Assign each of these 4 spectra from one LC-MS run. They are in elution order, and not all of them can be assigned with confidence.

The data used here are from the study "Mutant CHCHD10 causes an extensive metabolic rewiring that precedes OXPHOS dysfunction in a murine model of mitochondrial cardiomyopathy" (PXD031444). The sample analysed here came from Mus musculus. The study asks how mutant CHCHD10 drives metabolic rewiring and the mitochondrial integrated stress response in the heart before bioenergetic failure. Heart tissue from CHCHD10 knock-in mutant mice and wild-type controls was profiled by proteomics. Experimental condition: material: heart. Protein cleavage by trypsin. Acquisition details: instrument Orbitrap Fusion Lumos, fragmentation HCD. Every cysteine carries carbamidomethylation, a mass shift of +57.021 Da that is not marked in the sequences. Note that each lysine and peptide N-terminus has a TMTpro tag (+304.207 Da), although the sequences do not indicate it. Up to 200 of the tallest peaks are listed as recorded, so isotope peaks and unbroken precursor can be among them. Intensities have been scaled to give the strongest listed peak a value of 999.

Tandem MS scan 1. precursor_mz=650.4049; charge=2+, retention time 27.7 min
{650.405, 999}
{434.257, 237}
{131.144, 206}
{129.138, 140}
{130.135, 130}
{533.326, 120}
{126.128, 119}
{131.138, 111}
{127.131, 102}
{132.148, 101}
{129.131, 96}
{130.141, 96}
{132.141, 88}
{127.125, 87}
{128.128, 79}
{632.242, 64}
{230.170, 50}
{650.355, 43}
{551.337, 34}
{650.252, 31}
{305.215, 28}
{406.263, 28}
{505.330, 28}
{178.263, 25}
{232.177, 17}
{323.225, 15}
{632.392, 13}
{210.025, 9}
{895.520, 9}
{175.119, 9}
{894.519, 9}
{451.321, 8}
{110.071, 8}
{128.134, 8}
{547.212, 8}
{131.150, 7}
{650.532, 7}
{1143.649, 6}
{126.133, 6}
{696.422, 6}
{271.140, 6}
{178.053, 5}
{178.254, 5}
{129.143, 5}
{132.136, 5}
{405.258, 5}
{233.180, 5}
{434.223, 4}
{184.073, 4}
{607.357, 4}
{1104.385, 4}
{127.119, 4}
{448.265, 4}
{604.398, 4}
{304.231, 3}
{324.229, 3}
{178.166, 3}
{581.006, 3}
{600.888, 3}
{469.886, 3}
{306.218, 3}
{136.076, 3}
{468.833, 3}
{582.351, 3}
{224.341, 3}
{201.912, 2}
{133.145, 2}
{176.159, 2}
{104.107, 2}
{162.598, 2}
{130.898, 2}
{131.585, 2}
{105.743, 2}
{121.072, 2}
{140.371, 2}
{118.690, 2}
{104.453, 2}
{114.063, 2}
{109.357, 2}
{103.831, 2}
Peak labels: -
Matches: no reliable match

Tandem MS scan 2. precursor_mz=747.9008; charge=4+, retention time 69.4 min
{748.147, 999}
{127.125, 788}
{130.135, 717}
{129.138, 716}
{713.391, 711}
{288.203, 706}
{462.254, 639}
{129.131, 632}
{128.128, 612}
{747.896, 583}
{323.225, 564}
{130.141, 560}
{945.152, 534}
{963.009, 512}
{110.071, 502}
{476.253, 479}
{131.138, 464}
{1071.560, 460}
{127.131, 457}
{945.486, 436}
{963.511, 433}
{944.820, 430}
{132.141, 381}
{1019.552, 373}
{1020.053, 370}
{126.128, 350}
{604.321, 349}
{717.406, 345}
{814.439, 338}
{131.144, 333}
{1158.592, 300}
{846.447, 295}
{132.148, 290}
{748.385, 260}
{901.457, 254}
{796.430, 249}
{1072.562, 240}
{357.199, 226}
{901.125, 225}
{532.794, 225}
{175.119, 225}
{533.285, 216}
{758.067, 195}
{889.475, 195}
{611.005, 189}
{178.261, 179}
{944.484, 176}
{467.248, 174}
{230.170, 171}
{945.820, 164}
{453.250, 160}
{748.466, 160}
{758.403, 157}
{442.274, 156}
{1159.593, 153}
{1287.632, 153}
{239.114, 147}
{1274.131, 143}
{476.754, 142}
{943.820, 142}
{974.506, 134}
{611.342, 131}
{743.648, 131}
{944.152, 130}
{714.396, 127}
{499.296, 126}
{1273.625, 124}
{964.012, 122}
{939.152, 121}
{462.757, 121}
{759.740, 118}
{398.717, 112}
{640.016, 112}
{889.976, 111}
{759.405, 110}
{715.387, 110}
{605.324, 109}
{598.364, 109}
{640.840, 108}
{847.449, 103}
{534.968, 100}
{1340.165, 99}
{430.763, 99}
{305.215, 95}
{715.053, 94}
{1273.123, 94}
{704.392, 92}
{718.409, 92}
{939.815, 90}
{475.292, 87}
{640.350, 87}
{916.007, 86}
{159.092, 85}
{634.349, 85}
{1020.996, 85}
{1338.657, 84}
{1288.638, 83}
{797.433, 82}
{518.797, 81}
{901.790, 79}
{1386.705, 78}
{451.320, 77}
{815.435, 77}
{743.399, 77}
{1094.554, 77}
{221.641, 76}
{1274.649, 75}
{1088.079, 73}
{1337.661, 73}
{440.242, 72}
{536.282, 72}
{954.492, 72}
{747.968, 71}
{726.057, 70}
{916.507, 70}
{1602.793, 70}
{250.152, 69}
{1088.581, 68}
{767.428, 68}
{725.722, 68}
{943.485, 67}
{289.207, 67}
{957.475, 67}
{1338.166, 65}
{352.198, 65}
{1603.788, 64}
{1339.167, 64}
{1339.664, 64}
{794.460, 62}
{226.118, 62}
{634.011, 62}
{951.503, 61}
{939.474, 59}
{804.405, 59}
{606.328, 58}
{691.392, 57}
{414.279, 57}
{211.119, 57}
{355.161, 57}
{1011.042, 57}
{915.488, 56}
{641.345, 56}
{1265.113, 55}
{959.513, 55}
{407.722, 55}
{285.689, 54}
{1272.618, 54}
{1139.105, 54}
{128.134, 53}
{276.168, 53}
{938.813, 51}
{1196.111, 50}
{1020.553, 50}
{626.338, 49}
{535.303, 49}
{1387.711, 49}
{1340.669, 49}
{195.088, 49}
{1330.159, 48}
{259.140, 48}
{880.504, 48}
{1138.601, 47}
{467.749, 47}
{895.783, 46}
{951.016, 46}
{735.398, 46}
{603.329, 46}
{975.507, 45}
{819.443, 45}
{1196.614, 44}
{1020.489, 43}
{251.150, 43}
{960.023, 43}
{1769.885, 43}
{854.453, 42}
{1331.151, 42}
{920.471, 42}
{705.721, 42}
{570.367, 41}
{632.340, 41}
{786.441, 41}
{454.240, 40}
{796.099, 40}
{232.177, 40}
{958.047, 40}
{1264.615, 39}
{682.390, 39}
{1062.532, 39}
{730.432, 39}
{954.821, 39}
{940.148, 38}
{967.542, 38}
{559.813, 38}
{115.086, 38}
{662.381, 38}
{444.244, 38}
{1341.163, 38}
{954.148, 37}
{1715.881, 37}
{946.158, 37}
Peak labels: -
Matches: no reliable match

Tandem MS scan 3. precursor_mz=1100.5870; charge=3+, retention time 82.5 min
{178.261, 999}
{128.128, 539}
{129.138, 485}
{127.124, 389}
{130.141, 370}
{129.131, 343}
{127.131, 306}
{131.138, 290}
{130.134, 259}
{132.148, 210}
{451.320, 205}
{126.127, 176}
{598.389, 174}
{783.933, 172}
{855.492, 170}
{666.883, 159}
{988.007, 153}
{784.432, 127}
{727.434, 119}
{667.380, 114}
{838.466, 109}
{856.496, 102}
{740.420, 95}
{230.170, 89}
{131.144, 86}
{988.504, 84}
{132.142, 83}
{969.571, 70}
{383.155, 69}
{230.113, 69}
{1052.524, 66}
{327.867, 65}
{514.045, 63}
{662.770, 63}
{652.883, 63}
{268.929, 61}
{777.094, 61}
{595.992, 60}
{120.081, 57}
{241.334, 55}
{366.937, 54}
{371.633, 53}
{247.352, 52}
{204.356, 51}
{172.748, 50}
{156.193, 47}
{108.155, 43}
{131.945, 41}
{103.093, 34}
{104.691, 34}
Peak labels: -
Matches: unidentified

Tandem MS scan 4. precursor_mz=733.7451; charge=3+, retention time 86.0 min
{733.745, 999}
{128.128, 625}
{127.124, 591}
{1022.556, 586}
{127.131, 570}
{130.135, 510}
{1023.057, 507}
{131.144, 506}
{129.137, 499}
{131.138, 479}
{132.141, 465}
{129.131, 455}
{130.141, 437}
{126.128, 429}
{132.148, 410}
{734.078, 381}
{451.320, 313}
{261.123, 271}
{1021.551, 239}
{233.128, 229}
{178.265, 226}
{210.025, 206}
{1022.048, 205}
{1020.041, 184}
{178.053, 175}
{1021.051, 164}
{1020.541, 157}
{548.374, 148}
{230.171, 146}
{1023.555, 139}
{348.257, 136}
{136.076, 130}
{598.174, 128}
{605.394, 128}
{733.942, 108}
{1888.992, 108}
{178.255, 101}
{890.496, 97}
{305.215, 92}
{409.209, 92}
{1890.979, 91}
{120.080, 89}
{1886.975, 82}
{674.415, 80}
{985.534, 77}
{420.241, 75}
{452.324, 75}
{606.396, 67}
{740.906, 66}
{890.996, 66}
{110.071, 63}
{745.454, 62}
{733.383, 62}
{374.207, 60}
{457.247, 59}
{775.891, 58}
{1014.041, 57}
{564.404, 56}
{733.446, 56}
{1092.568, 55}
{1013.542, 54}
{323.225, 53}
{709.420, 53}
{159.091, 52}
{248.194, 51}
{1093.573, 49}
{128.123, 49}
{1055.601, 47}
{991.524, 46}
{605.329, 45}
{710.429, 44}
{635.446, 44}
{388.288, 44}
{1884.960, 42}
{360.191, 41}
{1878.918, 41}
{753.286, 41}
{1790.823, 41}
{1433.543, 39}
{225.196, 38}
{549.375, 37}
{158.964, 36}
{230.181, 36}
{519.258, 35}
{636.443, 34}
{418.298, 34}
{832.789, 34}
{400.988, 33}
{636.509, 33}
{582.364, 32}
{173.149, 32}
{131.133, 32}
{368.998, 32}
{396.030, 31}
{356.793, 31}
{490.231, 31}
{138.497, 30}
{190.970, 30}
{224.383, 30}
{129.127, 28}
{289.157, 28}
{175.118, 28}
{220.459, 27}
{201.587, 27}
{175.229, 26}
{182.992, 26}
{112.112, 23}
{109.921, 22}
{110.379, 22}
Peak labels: -
Matches: no reliable match